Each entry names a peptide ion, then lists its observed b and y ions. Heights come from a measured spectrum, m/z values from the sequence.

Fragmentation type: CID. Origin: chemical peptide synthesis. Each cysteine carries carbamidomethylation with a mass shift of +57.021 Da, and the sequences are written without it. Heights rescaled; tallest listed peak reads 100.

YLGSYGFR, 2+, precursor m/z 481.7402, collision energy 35
686.326 100 "y6";
277.155 30 "b2";
542.272 7 "y4";
379.209 6 "y3";
629.304 4 "y5";
334.176 3 "b3";
421.208 3 "b4";
799.410 3 "y7";
584.271 2 "b5";
400.208 1 "y7++"

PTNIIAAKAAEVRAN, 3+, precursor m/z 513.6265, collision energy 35
670.886 100 "y13++";
721.410 47 "y14++";
557.322 35 "y11++";
730.384 20 "y7";
659.347 19 "y6";
500.780 17 "y10++";
426.235 14 "b4";
459.267 14 "y4";
588.310 11 "y5";
613.864 11 "y12++";
440.766 10 "b9++";
681.393 8 "b7";
610.356 7 "b6";
313.151 6 "b3";
465.262 6 "y9++";
539.319 6 "b5";
703.909 6 "b14++";
199.108 5 "b2";
429.743 5 "y8++";
476.285 5 "b10++";
540.806 4 "b11++";
668.391 4 "b13++";
360.199 3 "y3";
809.488 3 "b8";
365.696 2 "y7++";
405.248 2 "b8++";
590.340 2 "b12++";
858.479 2 "y8";
230.137 1 "y4++";
330.177 1 "y6++";
929.516 1 "y9";
1000.553 1 "y10"

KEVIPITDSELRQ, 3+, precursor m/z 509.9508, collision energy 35
691.388 100 "b12++";
416.262 70 "y3";
470.297 42 "b4";
680.434 35 "b6";
424.709 33 "y7++";
492.274 28 "b9++";
556.795 26 "b10++";
391.245 25 "b7++";
747.363 20 "y6";
303.178 16 "y2";
529.777 16 "y9++";
545.304 16 "y4";
632.336 16 "y5";
567.350 14 "b5";
848.411 12 "y7";
613.337 11 "b11++";
374.185 10 "y6++";
284.179 9 "b5++";
781.482 9 "b7";
340.721 5 "b6++";
448.758 5 "b8++";
316.672 4 "y5++";
896.509 4 "b8";
700.375 3 "y12++";
147.076 2 "y1";
273.156 2 "y4++";
357.213 2 "b3";
586.320 2 "y10++";
1112.583 2 "b10";
258.145 1 "b2"

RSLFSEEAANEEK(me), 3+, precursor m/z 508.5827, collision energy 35
460.727 100 "b8++";
604.294 64 "y5";
496.246 51 "b9++";
425.209 47 "b7++";
533.257 39 "y4";
675.331 34 "y6";
682.310 22 "b12++";
338.169 17 "y6++";
720.367 17 "b6";
849.410 17 "b7";
617.789 13 "b11++";
804.373 12 "y7";
402.690 10 "y7++";
591.325 10 "b5";
553.267 9 "b10++";
504.293 7 "b4";
290.171 6 "y2";
419.214 6 "y3";
360.687 5 "b6++";
920.447 5 "b8";
302.650 4 "y5++";
467.212 4 "y8++";
161.128 3 "y1";
357.224 3 "b3";
267.132 1 "y4++";
296.166 1 "b5++"

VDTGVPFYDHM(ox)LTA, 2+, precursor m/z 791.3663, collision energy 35
1110.492 100 "y9";
472.240 26 "b5";
746.842 22 "b13++";
696.319 12 "b12++";
373.172 9 "b4";
684.319 8 "y12++";
555.750 6 "y9++";
703.308 6 "y6";
716.361 6 "b7";
866.371 4 "y7";
588.281 3 "y5";
741.832 3 "y13++";
639.777 2 "b11++";
879.425 2 "b8";
1013.440 2 "y8";
1391.630 2 "b12";
316.150 1 "b3";
633.795 1 "y11++";
994.452 1 "b9";
1209.561 1 "y10";
1266.582 1 "y11"

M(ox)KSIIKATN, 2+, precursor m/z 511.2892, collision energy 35
746.441 100 "y7";
276.138 80 "b2";
433.241 56 "y4";
546.325 51 "y5";
659.409 46 "y6";
788.470 39 "b7";
589.338 37 "b5";
445.262 32 "b8++";
476.254 22 "b4";
363.170 17 "b3";
889.518 15 "b8";
234.108 12 "y2";
437.771 7 "y8++";
717.433 7 "b6";
305.146 5 "y3";
394.739 5 "b7++";
874.536 5 "y8";
217.124 2 "y4++";
330.208 2 "y6++"

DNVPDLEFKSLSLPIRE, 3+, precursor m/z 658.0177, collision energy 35
822.454 100 "y14++";
514.298 20 "y4";
871.988 18 "y15++";
714.414 17 "y6";
729.877 15 "b13++";
230.077 10 "b2";
329.146 9 "b3";
629.819 9 "b11++";
627.382 5 "y5";
912.996 4 "b16++";
595.351 3 "y10++";
673.335 3 "b12++";
716.414 3 "y12++";
529.761 2 "b9++";
573.277 2 "b10++";
783.352 2 "b7";
827.499 2 "y7";
914.531 2 "y8";
521.816 1 "y9++";
773.927 1 "y13++";
778.404 1 "b14++";
930.420 1 "b8"

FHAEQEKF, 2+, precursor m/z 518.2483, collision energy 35
751.362 100 "y6";
285.135 83 "b2";
444.714 63 "y7++";
742.315 52 "b6";
356.172 16 "b3";
680.325 13 "y5";
870.410 13 "b7";
613.273 11 "b5";
435.709 10 "b7++";
485.214 10 "b4";
294.181 9 "y2";
166.086 6 "y1";
551.282 5 "y4";
423.224 4 "y3";
371.661 2 "b6++";
888.421 2 "y7";
276.145 1 "y4++"

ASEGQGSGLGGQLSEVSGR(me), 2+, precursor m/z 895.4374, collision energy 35
1003.517 100 "y10";
1317.676 41 "y14";
1173.622 39 "y12";
648.331 37 "y6";
751.882 34 "y16++";
946.495 30 "y9";
761.415 24 "y7";
1116.601 17 "y11";
1260.654 17 "y13";
816.403 16 "y17++";
333.188 13 "y3";
787.358 13 "b9";
1142.544 13 "b13";
1457.687 13 "b16";
432.257 12 "y4";
561.299 12 "y5";
723.371 7 "y15++";
1029.460 7 "b12";
1358.618 6 "b15";
473.199 5 "b5";
844.380 5 "b10";
859.919 5 "y18++";
1229.576 5 "b14";
1544.719 5 "b17";
617.253 3 "b7";
659.341 3 "y14++";
530.221 2 "b6";
630.831 2 "y13++";
674.274 2 "b8";
1601.740 2 "b18";
1445.734 1 "y15";
1502.756 1 "y16"

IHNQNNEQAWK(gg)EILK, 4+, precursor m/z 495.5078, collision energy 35
629.843 100 "y9++";
565.322 92 "y8++";
686.865 88 "y10++";
465.774 64 "y6++";
502.324 54 "y4";
425.694 52 "b7++";
361.172 47 "b6++";
372.734 47 "y5++";
373.281 40 "y3";
744.461 35 "y5";
576.960 34 "y13+++";
458.245 33 "y10+++";
304.151 31 "b5++";
251.150 22 "b2";
420.231 21 "y9+++";
607.295 21 "b5";
622.647 21 "y14+++";
260.197 20 "y2";
501.293 18 "y7++";
611.639 18 "b14+++";
618.281 17 "b10++";
743.886 14 "y11++";
525.242 12 "b9++";
365.193 10 "b3";
147.113 9 "y1";
247.130 9 "b4++";
538.946 9 "y12+++";
721.338 8 "b6";
860.414 8 "b13++";
251.665 7 "y4++";
536.250 6 "b12+++";
573.945 5 "b13+++";
803.871 5 "b12++";
930.541 5 "y6";
377.217 4 "y8+++";
183.100 3 "b3++";
1001.578 3 "y7";
187.144 2 "y3++";
248.825 2 "y5+++";
310.852 2 "y6+++";
489.723 2 "b8++";
739.350 2 "b11++";
850.380 2 "b7"